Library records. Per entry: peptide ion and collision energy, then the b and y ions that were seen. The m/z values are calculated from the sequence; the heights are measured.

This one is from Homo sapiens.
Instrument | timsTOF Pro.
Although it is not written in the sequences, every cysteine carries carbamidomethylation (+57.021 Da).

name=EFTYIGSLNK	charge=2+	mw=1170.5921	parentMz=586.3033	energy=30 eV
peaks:
518.29 ... 100% y5
895.49 ... 83% y8
794.44 ... 77% y7
541.23 ... 66% b4
1042.56 ... 60% y9
461.27 ... 51% y4
631.38 ... 48% y6

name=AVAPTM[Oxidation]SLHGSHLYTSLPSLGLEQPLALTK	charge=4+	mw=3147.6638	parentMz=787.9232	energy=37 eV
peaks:
899.52 ... 100% y8
791.89 ... 93% b15^2+
339.20 ... 92% b4
545.37 ... 83% y5
659.83 ... 82% b13^2+
450.26 ... 75% y8^2+
741.36 ... 75% b14^2+
683.90 ... 67% y13^2+
603.29 ... 60% b12^2+
770.48 ... 57% y7
635.37 ... 55% y12^2+
787.40 ... 55% b8
835.40 ... 53% b16^2+
385.74 ... 50% y7^2+
432.28 ... 49% y4
1040.53 ... 49% b20^2+
1069.04 ... 46% b21^2+
642.42 ... 46% y6
1012.60 ... 44% y9
506.81 ... 41% y9^2+
1069.63 ... 38% y10
1182.71 ... 33% y11
1068.51 ... 32% b11
940.47 ... 31% b18^2+
983.99 ... 31% b19^2+
891.95 ... 16% b17^2+
361.24 ... 14% y3
1269.74 ... 7% y12

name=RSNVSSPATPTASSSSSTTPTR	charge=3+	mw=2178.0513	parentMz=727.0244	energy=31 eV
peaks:
900.45 ... 100% b9
585.30 ... 90% b12^2+
662.35 ... 87% y6
640.31 ... 79% y13^2+
450.73 ... 69% b9^2+
690.83 ... 62% y14^2+
628.82 ... 61% b13^2+
631.32 ... 59% b6
1098.55 ... 56% b11
373.22 ... 55% y3
276.17 ... 53% y2
499.26 ... 53% b10^2+
541.26 ... 52% y11^2+
799.41 ... 52% b8
505.74 ... 52% y10^2+
474.27 ... 50% y4
549.78 ... 46% b11^2+
923.44 ... 45% y9
818.39 ... 37% y17^2+
1010.47 ... 36% y10
836.41 ... 35% y8
1279.61 ... 30% y13
749.38 ... 29% y7
575.31 ... 19% y5
1182.56 ... 14% y12
544.28 ... 7% b5

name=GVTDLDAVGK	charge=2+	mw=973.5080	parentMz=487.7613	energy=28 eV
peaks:
818.43 ... 100% y8
602.35 ... 58% y6
303.20 ... 52% y3
373.17 ... 47% b4
717.38 ... 44% y7
489.27 ... 40% y5
374.24 ... 37% y4
672.32 ... 15% b7

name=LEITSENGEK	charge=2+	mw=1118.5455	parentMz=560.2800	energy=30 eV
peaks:
576.26 ... 100% y5
243.13 ... 98% b2
457.27 ... 71% b4
764.34 ... 67% y7
663.29 ... 55% y6
787.38 ... 48% b7
447.22 ... 42% y4
877.43 ... 42% y8
1006.47 ... 36% y9

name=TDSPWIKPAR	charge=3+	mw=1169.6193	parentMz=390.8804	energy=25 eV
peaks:
343.21 ... 100% y3
477.78 ... 95% y8^2+
584.39 ... 88% y5
867.52 ... 69% y7
471.30 ... 67% y4
385.74 ... 65% y6^2+
770.47 ... 50% y6

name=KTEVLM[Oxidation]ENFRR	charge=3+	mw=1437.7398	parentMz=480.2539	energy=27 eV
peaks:
655.83 ... 100% y10^2+
491.25 ... 86% y7^2+
540.78 ... 71% y8^2+
847.42 ... 53% b7
592.33 ... 53% y4
458.26 ... 49% b4
434.71 ... 47% y6^2+
721.37 ... 47% y5
605.31 ... 46% y9^2+
571.34 ... 45% b5
478.29 ... 42% y3
981.49 ... 22% y7

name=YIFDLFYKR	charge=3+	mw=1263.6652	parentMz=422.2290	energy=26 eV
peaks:
466.28 ... 100% y3
841.46 ... 100% y6
277.15 ... 81% b2
494.77 ... 79% y7^2+
726.43 ... 36% y5
988.53 ... 31% y7
613.35 ... 19% y4

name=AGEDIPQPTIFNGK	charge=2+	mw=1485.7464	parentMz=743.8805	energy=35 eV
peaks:
373.14 ... 100% b4
486.22 ... 67% b5
776.43 ... 60% y7
904.49 ... 55% y8
679.38 ... 53% y6
583.27 ... 51% b6
465.25 ... 49% y4
1229.65 ... 49% y11
711.33 ... 48% b7
318.18 ... 46% y3
1114.63 ... 40% y10
258.11 ... 40% b3
808.38 ... 39% b8
1001.54 ... 31% y9
1022.52 ... 13% b10

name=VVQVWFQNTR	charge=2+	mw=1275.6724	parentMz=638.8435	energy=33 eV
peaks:
851.42 ... 100% y6
426.27 ... 89% b4
665.34 ... 83% y5
390.21 ... 69% y3
199.14 ... 57% b2
1102.57 ... 55% b9
1078.54 ... 52% y8
327.20 ... 41% b3
950.48 ... 41% y7
887.48 ... 37% b7
612.35 ... 35% b5
518.27 ... 34% y4